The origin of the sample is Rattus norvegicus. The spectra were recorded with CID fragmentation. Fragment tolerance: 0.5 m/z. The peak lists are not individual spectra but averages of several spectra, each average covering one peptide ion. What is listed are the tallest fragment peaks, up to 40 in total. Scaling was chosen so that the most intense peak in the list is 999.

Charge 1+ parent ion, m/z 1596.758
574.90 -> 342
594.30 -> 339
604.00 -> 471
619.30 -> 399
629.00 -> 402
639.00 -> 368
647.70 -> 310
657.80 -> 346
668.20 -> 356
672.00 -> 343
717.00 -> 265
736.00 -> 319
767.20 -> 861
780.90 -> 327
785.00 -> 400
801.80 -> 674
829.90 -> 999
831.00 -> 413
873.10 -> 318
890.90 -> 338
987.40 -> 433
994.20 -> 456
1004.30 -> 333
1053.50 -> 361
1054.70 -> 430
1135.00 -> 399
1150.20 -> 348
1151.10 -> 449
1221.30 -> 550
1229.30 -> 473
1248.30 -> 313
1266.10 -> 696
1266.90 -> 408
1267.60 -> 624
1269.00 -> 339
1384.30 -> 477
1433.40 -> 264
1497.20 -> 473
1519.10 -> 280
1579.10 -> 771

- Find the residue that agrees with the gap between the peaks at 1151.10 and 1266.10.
  Gap 115.00: aspartate (D), residue mass 115.03.

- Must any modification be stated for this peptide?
  No reportable modification.

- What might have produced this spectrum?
  VLYAYGYYTGDPSK
P(correct): 0.99

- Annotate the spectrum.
  604.00 [y6], 767.20 [y7], 987.40 [y9], 1150.20 [y10], 1151.10 [b10], 1221.30 [y11], 1248.30 [b11-H2O], 1266.10 [b11], 1266.90 [b11+i], 1384.30 [y12], 1433.40 [b13-NH3], 1497.20 [y13]